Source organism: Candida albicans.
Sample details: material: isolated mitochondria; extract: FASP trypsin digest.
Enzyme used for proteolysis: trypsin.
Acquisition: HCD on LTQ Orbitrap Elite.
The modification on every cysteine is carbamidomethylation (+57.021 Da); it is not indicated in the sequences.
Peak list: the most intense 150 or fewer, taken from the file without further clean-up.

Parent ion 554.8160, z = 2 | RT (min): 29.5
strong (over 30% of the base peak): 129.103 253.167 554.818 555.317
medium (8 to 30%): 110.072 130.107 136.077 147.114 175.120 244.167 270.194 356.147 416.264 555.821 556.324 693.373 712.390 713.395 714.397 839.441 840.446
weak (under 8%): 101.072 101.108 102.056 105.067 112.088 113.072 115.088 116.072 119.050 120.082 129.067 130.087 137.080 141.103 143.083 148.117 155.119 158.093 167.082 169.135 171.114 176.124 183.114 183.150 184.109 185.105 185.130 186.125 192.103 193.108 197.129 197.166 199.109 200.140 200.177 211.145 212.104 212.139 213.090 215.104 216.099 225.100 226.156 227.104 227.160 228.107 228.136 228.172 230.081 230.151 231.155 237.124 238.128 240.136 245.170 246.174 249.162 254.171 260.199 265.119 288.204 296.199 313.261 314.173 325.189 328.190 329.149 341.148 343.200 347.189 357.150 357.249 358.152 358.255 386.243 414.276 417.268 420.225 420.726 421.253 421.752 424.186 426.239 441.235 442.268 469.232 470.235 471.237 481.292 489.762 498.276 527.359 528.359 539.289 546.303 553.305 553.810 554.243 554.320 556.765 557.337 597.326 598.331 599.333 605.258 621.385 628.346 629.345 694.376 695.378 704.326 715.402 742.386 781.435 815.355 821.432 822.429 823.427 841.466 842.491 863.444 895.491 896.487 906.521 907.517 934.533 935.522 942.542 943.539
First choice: LRPNPDQIR - 0.99
Mods: none
Precursor mass error: +2.3 ppm
Share of listed intensity explained: 45%
Backbone bonds with an ion: 7 of 8
Source protein: Large ribosomal subunit protein uL2m (CAALFM_C300450CA, Q5A7P6)
Organism: Candida albicans
Neutral mass: 1107.617 Da
Stretches of unproven order: P5-D6
Annotated peaks: y1 at 175.120, y2 at 288.204, y3 at 416.264, y5 at 628.346, y6 at 742.386, y7 at 839.441, y7++ at 420.225, y8++ at 498.276, b2 at 270.194, b4 at 481.292, b6 at 693.373, b6++ at 347.189, b7 at 821.432, y1-NH3 at 158.093, y8-NH3++ at 489.762, b2-NH3 at 253.167, parent-NH3++ at 546.303, parent++ at 554.818, internal PDQ at 341.148, internal PNPD at 424.186, imm Q at 101.072, imm R-NH3 at 112.088, y1 iso1 at 176.124, b2-NH3 iso1 at 254.171, y3 iso1 at 417.268, y7++ iso1 at 420.726, parent++ iso1 at 555.317, parent++ iso2 at 555.821, parent++ iso3 at 556.324, y5 iso1 at 629.345, b6 iso1 at 694.376, b6 iso2 at 695.378, b7 iso1 at 822.429, b7 iso2 at 823.427, y7 iso1 at 840.446